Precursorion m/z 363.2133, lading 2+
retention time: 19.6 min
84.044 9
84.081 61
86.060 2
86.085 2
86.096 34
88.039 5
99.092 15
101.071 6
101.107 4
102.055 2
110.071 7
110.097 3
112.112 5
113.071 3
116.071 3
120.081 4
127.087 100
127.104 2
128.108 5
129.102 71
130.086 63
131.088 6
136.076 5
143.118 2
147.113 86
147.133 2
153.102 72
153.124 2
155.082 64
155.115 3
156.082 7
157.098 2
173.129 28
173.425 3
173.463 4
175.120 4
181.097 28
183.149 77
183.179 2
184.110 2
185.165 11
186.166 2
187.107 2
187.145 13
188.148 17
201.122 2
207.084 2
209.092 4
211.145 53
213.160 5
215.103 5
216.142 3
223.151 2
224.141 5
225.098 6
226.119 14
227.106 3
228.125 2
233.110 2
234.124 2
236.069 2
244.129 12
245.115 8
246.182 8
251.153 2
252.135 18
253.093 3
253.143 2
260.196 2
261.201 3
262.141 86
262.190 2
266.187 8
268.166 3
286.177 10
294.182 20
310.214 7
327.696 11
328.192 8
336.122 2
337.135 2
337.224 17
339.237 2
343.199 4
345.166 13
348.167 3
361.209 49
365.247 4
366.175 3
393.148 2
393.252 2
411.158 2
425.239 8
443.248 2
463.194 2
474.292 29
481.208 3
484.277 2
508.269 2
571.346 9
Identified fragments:
| m/z | ion |
|---|---|
| 84.081 | imm(K-17) |
| 86.096 | imm(L/I) |
| 88.039 | imm(D) |
| 101.107 | imm(K) |
| 127.087 | a2 |
| 129.102 | y1-18 |
| 130.086 | y1-17 |
| 131.088 | y1-17+i |
| 147.113 | y1 |
| 155.082 | b2 |
| 183.149 | int. PI-28 |
| 185.165 | int. IV-28 |
| 186.166 | int. IV-28+i |
| 187.107 | int. VD-28 |
| 211.145 | int. PI |
| 213.160 | int. IV |
| 215.103 | int. VD |
| 224.141 | a3 |
| 234.124 | b3-18 |
| 244.129 | y2-18 |
| 245.115 | y2-17 |
| 252.135 | b3 |
| 262.141 | y2 |
| 268.166 | int. GPI |
| 286.177 | y5^2 |
| 310.214 | int. PIV |
| 343.199 | y3-18 |
| 361.209 | y3 |
| 425.239 | int. PIVD |
| 474.292 | y4 |
| 571.346 | y5 |
Rank 1: (+26.02)-AGPIVDK 85%
Bonds covered: 5 of 6
From protein: Metallo-beta-lactamase domain protein (HMPREF0397_1186, D5RDA1)
Residues: 217-223
Stretches of unproven order: A1-G2

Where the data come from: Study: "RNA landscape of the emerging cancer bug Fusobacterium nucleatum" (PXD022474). The sample was sourced from Fusobacterium nucleatum subsp. nucleatum ATCC 23726. Experimental condition: strain: ATCC 23726. The proteins underwent trypsin digestion. MS instrument: Orbitrap Fusion | fragmentation: HCD.